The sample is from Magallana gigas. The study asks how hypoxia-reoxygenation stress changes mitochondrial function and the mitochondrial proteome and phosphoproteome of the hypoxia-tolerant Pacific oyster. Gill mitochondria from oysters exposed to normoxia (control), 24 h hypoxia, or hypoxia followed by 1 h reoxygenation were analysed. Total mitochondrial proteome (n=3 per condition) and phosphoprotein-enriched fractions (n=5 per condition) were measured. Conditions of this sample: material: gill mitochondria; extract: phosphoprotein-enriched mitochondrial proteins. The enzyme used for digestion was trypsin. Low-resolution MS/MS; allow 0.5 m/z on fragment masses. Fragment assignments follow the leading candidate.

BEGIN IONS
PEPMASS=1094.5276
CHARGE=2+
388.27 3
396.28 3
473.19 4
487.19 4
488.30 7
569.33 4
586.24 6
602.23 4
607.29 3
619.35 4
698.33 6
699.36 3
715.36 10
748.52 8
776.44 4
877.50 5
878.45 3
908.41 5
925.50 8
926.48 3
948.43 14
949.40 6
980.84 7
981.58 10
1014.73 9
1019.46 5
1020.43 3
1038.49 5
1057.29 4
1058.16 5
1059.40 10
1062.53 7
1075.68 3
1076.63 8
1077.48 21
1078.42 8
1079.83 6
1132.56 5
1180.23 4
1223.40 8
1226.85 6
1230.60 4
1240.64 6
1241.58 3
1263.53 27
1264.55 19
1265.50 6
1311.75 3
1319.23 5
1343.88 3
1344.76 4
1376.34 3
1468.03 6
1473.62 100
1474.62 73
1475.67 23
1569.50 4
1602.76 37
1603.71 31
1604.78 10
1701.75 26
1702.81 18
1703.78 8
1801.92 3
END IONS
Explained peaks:
388.27 → b3
487.19 → b4
488.30 → y4
569.33 → b5-NH3
586.24 → b5
602.23 → y5-NH3
619.35 → y5
698.33 → b6-NH3
699.36 → b6-NH3 isotope
715.36 → b6
877.50 → y7
878.45 → y7 isotope
908.41 → b8-NH3
925.50 → b8
926.48 → b8 isotope
948.43 → y8
949.40 → y8 isotope
1059.40 → y9-H2O
1077.48 → y9
1078.42 → y9 isotope
1240.64 → b10
1241.58 → b10 isotope
1263.53 → y10
1264.55 → y10 isotope
1311.75 → b11
1473.62 → y12
1474.62 → y12 isotope
1602.76 → y13
1603.71 → y13 isotope
1701.75 → y14
1702.81 → y14 isotope
Putative IDs: {"LNC(+57.02)VVEPIWEAEEMALER": "99%"}
PTMs: carbamidomethylation on C3 | Mass error: +3.0 ppm | Cleavages seen: 10 of 17 | Precursor neutral mass: 2187.041 Da | Residues the ladder does not order: L1-C3, P7-I8, A15-R18